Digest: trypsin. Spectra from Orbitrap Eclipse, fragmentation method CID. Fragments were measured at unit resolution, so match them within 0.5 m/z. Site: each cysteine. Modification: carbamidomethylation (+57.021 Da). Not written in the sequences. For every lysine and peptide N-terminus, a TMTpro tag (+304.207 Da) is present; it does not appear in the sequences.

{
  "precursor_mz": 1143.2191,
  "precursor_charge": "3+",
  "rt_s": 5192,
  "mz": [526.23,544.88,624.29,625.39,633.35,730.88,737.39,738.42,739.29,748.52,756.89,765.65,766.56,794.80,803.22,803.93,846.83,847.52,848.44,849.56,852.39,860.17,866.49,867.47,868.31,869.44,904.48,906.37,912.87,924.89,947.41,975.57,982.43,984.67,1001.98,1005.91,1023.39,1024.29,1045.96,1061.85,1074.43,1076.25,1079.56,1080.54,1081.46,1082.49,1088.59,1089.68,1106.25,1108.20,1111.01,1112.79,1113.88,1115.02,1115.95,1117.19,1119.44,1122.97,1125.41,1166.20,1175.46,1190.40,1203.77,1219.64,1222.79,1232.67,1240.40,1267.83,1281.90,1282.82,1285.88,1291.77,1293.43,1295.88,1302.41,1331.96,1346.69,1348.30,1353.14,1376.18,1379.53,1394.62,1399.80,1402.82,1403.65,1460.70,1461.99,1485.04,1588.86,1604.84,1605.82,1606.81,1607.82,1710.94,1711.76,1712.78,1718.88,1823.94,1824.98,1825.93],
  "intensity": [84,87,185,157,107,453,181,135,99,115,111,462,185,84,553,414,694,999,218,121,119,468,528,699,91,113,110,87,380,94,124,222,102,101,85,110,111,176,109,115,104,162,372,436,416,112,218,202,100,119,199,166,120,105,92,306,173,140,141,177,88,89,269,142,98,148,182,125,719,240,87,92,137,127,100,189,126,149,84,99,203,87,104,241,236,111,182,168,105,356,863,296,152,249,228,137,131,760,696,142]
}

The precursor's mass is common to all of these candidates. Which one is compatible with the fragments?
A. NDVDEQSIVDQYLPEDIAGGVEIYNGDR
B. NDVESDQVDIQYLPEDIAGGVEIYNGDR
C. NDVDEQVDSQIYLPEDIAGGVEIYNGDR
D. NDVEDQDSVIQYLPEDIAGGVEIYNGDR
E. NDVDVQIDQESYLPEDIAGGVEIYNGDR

E, i.e. NDVDVQIDQESYLPEDIAGGVEIYNGDR.

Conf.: confident, 99%
Assignments:
624.29	y5
737.39	y6
866.49	y7
1079.56	y10
1604.84	y15
803.22	y15++
984.67	y18++
633.35	b3
748.52	b4
847.52	b5
975.57	b6
1088.59	b7
1460.70	b10
1710.94	b12
1823.94	b13
1281.90	b21++
1402.82	b23++
1203.77	b8 or b19++
1711.76	b12 13C
1824.98	b13 13C